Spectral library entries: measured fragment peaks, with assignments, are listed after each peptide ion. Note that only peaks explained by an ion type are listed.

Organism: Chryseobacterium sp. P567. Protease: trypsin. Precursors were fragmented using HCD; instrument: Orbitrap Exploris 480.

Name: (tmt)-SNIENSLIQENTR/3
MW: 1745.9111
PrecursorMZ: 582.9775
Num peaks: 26
175.119 163 y1
230.170 74 tag ion
276.166 69 y2
315.151 68 y5-H2O^2
390.209 178 y3
431.245 532 b2
516.334 266 a3
519.252 322 y4
544.329 701 b3
629.301 93 y5-H2O
630.285 216 y5-NH3
645.376 72 a4
647.310 999 y5
673.371 738 b4
760.394 973 y6
787.413 356 b5
846.450 111 a6
856.435 393 b6-H2O
873.477 178 y7
874.445 514 b6
942.508 85 y8-H2O
960.511 110 y8
969.517 69 b7-H2O
970.505 74 b7-NH3
987.530 164 b7
1074.552 143 y9
ID confidence: secure, 99%